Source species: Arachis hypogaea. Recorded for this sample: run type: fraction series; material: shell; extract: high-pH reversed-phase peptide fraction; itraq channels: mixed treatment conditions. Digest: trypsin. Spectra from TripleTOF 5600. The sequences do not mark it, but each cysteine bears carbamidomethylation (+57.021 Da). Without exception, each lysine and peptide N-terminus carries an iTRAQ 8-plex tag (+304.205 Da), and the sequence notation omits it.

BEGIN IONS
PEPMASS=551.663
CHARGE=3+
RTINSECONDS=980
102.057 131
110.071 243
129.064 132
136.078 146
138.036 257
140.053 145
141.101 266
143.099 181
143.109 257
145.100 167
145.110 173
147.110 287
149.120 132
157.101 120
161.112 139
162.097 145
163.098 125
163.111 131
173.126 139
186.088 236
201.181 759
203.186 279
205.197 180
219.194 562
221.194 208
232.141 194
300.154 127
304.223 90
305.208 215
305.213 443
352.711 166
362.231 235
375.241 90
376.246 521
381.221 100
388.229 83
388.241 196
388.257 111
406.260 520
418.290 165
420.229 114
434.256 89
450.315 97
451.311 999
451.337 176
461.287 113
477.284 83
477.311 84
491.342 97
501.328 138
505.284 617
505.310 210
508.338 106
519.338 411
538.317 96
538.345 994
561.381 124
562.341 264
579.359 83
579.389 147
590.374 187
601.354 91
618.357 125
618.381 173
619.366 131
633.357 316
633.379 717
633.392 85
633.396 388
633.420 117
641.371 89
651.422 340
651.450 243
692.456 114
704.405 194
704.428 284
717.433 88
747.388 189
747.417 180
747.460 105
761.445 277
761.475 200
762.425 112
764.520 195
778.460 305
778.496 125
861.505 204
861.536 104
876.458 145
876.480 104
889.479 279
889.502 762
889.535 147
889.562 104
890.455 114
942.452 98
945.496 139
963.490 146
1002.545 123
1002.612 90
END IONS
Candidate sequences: {"TLNAGQIISK": "99%"}
Modifications: only the fixed ones
Molecular formula: C59[13C]14H129N19[15N]2O21
Backbone bonds with an ion: 9 of 9
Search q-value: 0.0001
Precursor neutral mass: 1651.967 Da
Fragment assignments: 305.213 whole tag, 406.260 b1, 451.311 y1, 491.342 a2, 501.328 b2-H2O, 519.338 b2, 538.345 y2, 633.392 b3, 633.420 y3-H2O, 651.422 y3, 704.428 b4, 761.445 b5, 764.520 y4, 861.505 a6, 889.502 b6, 1002.612 y7-H2O
Probable second peptide in the scan: AELEESLQK [z=3] - 692.456 y3, 747.417 b4, 876.458 b5, 963.490 b6